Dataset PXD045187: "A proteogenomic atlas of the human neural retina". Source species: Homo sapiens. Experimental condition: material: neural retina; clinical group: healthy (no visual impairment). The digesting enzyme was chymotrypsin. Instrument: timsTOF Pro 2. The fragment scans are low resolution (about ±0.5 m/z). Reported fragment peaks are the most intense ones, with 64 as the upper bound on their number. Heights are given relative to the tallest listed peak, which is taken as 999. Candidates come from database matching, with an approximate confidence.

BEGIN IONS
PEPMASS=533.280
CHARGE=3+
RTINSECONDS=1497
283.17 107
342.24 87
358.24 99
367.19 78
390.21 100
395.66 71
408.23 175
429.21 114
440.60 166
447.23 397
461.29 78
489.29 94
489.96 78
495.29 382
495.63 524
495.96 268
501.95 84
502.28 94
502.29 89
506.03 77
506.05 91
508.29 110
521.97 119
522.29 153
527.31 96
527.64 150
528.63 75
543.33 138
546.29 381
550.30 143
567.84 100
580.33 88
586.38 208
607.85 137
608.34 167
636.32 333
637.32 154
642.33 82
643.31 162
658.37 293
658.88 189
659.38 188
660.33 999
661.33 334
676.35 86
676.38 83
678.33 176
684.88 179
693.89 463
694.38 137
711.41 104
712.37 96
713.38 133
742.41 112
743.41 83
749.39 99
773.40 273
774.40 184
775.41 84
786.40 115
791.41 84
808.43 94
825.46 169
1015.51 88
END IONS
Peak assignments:
390.21  y3 +HSF
447.23  y4 +G
546.29  y5 +V
660.33  y6 +N
773.40  y7 +I
1015.51  y9 +EI
508.29  y9 2+
607.85  y11 2+ +AK
658.37  y12 2+ +T
693.89  y13 2+ +A
742.41  y14 2+ +P
495.63  y14 3+
283.17  b3 +NPA
825.46  b8
429.21  y4-H2O
642.33  y6-H2O
643.31  y6-NH3
367.19  b4-NH3
527.64  p-H2O 3+
661.33  y6 iso1
Peptide candidates:
1. NPATAKEIINVGHSF (99%)
Modified residues: none; Formula: C71H112N20O22; Monoisotopic mass: 1596.8260 Da; Protein: Carbonic anhydrase 1 (CA1, P00915); Position in protein: 53-67; Observed mass: 1596.818 Da; Residues the ladder does not order: A5-K6, E7-I8, H13-F15